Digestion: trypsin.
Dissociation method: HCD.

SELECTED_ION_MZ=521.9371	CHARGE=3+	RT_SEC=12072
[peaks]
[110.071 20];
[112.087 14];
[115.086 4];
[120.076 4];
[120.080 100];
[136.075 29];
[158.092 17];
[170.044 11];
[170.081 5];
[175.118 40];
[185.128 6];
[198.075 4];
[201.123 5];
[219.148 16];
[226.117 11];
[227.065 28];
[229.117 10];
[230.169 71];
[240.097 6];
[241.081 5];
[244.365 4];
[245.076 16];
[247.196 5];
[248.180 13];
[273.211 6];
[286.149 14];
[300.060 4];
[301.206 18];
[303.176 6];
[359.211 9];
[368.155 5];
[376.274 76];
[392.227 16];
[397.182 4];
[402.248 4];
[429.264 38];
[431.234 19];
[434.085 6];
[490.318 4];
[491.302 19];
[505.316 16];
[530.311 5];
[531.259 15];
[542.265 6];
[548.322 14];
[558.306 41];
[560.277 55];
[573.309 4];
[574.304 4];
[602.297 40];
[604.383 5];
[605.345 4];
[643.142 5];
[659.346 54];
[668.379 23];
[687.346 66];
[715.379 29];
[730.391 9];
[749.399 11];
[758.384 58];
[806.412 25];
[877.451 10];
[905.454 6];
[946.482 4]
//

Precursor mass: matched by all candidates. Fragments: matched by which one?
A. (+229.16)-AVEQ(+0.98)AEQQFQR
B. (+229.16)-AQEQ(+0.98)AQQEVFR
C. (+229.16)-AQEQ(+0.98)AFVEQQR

Option: C; peptide: (+229.16)-AQEQ(+0.98)AFVEQQR.

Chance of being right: 99%
What each peak is:
112.09: R-NH3 immonium
120.08: F immonium
158.09: y1-NH3+
175.12: y1+
201.12: int VE-CO
229.12: int VE
230.17: whole tag
273.21: a1+
286.15: y2-NH3+
301.21: b1+
303.18: y2+
429.26: b2+
431.23: y3+
530.31: a3+
542.27: y4-H2O+
558.31: b3+
560.28: y4+
659.35: y5+
687.35: b4+
730.39: a5+
758.38: b5+
806.41: y6+
877.45: y7+
905.45: b6+